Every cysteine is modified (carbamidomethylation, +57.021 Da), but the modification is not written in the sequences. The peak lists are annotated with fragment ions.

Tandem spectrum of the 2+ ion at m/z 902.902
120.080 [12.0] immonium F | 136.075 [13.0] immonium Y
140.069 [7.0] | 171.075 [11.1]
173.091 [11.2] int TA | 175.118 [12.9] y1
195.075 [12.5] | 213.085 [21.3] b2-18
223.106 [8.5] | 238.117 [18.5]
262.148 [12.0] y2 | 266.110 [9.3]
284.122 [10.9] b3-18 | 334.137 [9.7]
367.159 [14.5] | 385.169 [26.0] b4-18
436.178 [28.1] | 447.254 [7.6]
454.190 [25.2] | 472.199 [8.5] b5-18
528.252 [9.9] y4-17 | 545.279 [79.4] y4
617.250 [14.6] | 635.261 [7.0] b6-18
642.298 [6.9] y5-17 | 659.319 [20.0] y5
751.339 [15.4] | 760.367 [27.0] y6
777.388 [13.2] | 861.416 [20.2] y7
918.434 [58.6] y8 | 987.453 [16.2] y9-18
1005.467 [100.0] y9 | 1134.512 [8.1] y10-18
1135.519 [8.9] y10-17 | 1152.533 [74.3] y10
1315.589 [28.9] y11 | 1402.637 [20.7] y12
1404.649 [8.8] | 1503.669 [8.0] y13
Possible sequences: {"ETATSYFSGTTNPWSR": "secure, 99%"}
PTMs: none
Monoisotopic mass: 1803.8064 Da
Explained intensity: 75%
Backbone bonds with an ion: 12 of 15
Protein: Testis-expressed protein 13A (TEX13A, Q9BXU3)
Neutral mass: 1803.789 Da

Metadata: The origin of the sample is Homo sapiens. Fragmentation: HCD.